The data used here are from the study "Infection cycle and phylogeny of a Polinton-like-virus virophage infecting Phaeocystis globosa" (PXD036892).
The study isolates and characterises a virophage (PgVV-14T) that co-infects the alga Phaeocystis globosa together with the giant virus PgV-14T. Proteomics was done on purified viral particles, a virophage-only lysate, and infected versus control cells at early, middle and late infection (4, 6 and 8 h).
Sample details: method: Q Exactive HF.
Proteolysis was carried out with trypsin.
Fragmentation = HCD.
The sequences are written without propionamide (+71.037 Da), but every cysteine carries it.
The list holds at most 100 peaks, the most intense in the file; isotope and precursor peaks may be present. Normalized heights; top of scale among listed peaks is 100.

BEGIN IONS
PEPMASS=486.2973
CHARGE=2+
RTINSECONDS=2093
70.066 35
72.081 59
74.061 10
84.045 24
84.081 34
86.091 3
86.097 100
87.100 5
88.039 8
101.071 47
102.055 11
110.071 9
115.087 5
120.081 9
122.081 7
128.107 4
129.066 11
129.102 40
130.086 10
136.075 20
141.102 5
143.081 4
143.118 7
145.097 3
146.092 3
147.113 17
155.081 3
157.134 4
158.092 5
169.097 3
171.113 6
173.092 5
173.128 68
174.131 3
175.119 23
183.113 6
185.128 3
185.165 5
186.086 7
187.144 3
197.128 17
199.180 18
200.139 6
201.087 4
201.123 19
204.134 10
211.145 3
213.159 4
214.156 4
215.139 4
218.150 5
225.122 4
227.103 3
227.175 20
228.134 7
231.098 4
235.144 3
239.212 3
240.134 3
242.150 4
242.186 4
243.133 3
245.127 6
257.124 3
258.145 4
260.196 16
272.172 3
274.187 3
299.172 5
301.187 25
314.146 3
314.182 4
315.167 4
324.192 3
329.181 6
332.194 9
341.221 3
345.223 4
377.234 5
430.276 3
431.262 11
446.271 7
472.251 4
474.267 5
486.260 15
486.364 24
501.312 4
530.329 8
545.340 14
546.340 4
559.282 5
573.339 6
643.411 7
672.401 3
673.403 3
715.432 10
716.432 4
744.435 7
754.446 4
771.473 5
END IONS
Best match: TVQLVVQGK
Match confidence: very strong
PTMs: none; Calculated monoisotopic mass: 970.5811 Da; Precursor mass error: -1.1 ppm; Share of listed intensity explained: 51%; Bonds covered: 7 of 8; Precursor neutral mass: 970.580 Da; Residues whose order the peaks leave open: T1-V2
Marked peaks:
147.113: y1
204.134: y2
332.194: y3
431.262: y4
530.329: y5
643.411: y6
771.473: y7
201.123: b2
329.181: b3
129.102: y1-H2O
130.086: y1-NH3
314.182: y3-H2O
315.167: y3-NH3
754.446: y7-NH3
183.113: b2-H2O
74.061: a1
173.128: a2
301.187: a3
72.081: V immonium
84.045: Q-NH3 immonium
84.081: K-NH3 immonium
86.097: L/I immonium
101.071: Q immonium
87.100: L/I immonium M+1
174.131: a2 M+1